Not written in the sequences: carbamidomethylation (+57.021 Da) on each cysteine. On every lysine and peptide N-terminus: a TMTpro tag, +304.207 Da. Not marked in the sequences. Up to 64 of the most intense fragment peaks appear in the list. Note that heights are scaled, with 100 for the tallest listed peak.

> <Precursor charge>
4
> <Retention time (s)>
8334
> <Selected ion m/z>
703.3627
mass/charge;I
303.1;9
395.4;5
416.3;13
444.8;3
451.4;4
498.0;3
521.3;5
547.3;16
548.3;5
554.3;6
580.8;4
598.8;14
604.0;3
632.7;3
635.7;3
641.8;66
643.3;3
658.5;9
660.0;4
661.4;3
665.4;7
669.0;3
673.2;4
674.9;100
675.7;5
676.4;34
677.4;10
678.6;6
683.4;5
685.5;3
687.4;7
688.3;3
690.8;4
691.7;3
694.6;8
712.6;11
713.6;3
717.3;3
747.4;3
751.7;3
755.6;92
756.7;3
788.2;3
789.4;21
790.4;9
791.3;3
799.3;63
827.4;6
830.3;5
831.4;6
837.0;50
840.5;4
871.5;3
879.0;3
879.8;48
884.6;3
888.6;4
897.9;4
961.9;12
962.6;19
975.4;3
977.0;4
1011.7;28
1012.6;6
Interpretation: IYNHPPHPTMSVDEVLEMLQR
Reliability: 99%
Other possibilities: none close
PTMs: only the fixed ones
Formula: C118[13C]7H197N31[15N]2O36S2
Monoisotopic mass: 2809.4216 Da
Error: +0.0 ppm
Bond coverage: 8 of 20
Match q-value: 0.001
Protein match: CCR4-NOT transcription complex subunit 1 (CNOT1, A5YKK6)
Interpreted peaks:
303.1	y2
416.3	y3
547.3	y4
548.3	y4 isotope
598.8	b13+++
641.8	b14+++
674.9	b15+++
676.4	y5
712.6	b16+++
755.6	b17+++
789.4	y6
799.3	b18+++
837.0	b19+++
871.5	y7-NH3
879.8	b20+++
961.9	b14++
1011.7	b15++

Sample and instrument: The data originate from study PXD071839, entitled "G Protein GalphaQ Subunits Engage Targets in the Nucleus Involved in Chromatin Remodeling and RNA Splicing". The sample comes from Homo sapiens. Recorded for this sample: strain: HEK293A; material: cells; extract: streptavidin pulldown of biotinylated proteins; multiplexed conditions: Galphaq(Q209L)-TurboID, Galphaq(wild type)-TurboID, TurboID-CaaX control. Protease used: trypsin. Instrument: Orbitrap Fusion; fragmentation: CID. The fragment scans are low resolution (about ±0.5 m/z).